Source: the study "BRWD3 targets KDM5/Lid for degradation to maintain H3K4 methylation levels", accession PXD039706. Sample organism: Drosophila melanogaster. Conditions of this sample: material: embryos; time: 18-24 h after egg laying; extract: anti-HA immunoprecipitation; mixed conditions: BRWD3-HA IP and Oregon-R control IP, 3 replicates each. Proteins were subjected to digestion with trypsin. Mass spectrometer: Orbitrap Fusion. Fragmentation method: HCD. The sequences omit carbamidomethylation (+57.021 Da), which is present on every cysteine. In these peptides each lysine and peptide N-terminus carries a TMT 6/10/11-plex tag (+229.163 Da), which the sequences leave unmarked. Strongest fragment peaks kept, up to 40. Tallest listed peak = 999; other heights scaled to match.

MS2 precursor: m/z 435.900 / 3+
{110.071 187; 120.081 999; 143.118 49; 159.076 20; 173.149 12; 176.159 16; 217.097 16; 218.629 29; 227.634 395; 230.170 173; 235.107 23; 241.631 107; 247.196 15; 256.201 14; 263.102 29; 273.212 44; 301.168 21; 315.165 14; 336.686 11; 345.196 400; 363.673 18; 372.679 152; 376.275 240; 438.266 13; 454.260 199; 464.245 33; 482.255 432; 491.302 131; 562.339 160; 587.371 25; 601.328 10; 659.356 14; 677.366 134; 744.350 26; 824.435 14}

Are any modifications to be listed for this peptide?
None.

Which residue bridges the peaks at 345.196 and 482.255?
The difference is 137.059, which corresponds to histidine (H), residue mass 137.059.

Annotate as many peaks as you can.
y1 +K at 376.275, y2 +D at 491.302, y3 +A at 562.339, y4 +D at 677.366, y5 +F at 824.435, b1 +D at 345.196, b2 +H at 482.255, b2^2 at 241.631, b3^2 +F at 315.165, b4 +D at 744.350, b4^2 at 372.679, y4-H2O at 659.356, b2-H2O at 464.245, b4-H2O^2 at 363.673, a2 at 454.260, a3 at 601.328, internal FD-CO at 235.107, internal FD at 263.102, imm(H) at 110.071, imm(F) at 120.081, intact tag at 230.170

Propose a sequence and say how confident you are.
DHFDADK
Match confidence: firm

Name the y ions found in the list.
y1, y2, y3, y4 and y5.